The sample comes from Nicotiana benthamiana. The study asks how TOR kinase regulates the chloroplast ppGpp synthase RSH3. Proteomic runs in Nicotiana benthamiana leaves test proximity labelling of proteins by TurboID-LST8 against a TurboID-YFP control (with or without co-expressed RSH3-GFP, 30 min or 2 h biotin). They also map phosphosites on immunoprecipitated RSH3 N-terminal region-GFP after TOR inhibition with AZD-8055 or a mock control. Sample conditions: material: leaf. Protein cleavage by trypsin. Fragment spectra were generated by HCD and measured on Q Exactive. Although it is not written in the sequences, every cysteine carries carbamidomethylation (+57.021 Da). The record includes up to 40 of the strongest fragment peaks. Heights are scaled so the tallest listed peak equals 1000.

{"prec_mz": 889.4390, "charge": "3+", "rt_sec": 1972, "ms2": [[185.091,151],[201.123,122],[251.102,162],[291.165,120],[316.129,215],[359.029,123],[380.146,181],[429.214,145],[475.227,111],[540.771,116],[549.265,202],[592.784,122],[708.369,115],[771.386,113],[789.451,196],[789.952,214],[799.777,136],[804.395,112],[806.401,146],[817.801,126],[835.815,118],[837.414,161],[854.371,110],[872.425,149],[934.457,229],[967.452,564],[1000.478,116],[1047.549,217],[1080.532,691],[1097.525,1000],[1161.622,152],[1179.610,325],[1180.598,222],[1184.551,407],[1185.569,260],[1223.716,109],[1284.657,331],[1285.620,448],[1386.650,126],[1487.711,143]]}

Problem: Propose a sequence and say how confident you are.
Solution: TTNVHGDELIVTTTSPYEQAAFGSK (confidence 99%)

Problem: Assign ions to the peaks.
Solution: b2-H2O 185.091, VT internal 201.123, y3 291.165, b9-H2O++ 475.227, b10++ 540.771, y10++ 549.265, y11++ 592.784, y7 708.369, y8 837.414, b8 854.371, b9 967.452, y9 1000.478, b10 1080.532, y10 1097.525, b11 1179.610, y11 1184.551, y12 1285.620, y13 1386.650, y14 1487.711

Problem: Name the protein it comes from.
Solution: Pre-mRNA-processing-splicing factor 8-like (LOC104226961, A0A1U7WJD8, Nicotiana sylvestris), residues 2106 to 2130 (not unique: other genes encoding it, 5).

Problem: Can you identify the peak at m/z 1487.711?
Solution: At m/z 1487.711: y14, corresponding to the last 14 residues (TTTSPYEQAAFGSK), charge 1+.

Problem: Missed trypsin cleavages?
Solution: Count: 0.

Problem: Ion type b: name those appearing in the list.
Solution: b8, b9, b10 and b11.